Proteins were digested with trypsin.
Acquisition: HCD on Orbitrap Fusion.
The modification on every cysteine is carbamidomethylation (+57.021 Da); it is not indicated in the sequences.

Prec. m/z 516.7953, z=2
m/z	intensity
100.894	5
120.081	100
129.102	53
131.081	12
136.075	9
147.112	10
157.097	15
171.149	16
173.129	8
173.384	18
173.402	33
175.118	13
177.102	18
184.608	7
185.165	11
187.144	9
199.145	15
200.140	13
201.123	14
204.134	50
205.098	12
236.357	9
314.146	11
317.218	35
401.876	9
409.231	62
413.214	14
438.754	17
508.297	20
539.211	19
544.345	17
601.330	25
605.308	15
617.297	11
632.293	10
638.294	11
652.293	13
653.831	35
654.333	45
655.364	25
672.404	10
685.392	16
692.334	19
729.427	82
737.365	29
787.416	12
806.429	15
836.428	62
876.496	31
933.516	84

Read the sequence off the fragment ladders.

For the precursor at m/z 516.7953 in charge state 2+, the neutral mass is 1031.576 Da.

y-ion series, C-terminus onward, starting at 19.018 (water plus a proton):
y1 147.112: +128.094 = K
y2 204.134: +57.022 = G
y3 317.218: +113.084 = L/I
y5 544.345: +227.127 = possibly A + R, or L/I + N, or Q + V
y6 672.404: +128.059 = Q
y7 729.427: +57.023 = G
y8 876.496: +147.069 = F
y9 933.516: +57.020 = G
Gap from the last y ion to MH+: 99.07 = V

b ladder (N-terminus first), start = proton (1.007):
b? 157.097: +156.090 = possibly R, or G + V
b? 617.297: +460.200 = a gap, not read here

The complement of y 544.345 lies 128.05 from b 617.297: Q
The complement of y 317.218 lies 99.08 from b 617.297: V

It matches VGFGQQVIGK, which is 1031.576 Da by calculation. The ladders do not distinguish L from I.

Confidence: 0.99
Ion assignments: 120.081 F immonium; 933.516 y9; 729.427 y7; 129.102 a2; 204.134 y2; 317.218 y3; 876.496 y8; 177.102 int(GF-CO); 544.345 y5; 438.754 y8++; 157.097 b2; 413.214 int(GQQV); 205.098 int(GF); 617.297 b6; 314.146 int(GQQ); 672.404 y6; 147.112 y1